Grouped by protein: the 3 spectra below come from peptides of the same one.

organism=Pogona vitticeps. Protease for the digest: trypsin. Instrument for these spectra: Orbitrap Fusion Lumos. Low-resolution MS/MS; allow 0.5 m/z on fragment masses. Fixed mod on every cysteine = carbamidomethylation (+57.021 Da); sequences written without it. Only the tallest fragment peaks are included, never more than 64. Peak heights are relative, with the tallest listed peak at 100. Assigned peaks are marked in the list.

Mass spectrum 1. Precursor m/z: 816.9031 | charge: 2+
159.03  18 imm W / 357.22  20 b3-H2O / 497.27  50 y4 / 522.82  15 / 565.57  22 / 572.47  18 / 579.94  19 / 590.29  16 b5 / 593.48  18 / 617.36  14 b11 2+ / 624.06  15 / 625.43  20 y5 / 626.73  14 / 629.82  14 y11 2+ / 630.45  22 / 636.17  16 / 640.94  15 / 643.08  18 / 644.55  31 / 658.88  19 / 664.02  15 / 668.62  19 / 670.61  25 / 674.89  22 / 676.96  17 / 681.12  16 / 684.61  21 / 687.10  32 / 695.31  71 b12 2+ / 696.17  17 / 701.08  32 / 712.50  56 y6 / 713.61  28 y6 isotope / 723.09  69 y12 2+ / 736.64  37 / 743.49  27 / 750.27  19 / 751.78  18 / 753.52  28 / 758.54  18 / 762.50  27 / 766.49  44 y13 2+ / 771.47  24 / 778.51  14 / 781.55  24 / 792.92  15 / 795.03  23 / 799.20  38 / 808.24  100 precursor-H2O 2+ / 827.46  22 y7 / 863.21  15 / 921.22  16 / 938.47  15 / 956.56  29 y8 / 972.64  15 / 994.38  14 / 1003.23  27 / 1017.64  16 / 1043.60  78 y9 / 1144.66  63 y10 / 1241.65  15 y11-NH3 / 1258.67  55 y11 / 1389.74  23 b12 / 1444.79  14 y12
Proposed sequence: TSWNTSEDSKPRPK (confident, 99%)

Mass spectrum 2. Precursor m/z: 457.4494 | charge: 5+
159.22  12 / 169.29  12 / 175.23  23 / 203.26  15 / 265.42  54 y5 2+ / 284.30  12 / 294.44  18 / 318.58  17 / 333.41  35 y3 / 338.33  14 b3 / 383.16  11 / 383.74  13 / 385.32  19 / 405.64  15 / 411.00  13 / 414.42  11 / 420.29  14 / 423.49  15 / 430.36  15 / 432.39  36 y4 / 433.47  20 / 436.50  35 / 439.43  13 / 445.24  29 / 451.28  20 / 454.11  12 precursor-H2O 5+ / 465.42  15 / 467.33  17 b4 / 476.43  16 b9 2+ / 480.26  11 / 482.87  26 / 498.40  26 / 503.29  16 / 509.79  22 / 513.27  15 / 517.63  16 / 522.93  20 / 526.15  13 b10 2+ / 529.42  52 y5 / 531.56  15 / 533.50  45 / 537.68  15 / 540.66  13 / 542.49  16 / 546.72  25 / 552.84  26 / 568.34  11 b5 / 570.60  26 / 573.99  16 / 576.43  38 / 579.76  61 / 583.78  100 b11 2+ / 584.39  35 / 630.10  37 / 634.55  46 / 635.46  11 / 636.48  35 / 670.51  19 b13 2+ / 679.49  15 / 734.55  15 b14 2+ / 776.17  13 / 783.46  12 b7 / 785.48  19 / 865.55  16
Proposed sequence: SLHETSKPAVDSSKTSVPVSVK (confident, 99%)

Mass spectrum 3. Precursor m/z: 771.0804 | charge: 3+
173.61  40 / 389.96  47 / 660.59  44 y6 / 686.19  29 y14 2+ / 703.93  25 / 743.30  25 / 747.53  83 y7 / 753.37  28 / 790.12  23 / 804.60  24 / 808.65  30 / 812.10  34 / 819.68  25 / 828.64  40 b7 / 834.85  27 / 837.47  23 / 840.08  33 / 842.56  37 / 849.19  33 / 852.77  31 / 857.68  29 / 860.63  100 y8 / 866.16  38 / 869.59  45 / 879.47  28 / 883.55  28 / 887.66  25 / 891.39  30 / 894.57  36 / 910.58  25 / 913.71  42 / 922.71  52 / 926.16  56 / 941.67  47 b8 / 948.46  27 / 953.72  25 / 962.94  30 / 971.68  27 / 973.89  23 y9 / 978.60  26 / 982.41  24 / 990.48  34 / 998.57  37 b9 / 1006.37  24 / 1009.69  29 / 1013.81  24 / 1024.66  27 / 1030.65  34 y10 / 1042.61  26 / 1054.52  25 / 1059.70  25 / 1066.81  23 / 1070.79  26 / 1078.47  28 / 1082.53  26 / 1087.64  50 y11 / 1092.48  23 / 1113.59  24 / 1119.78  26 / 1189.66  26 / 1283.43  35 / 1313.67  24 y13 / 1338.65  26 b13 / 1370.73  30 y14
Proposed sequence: IKQESNQIGPEGGILSSTTVPR (confident, 99%)

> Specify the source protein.
Ankyrin-3 isoform X1 (ANK3, A0ABM5G0R0).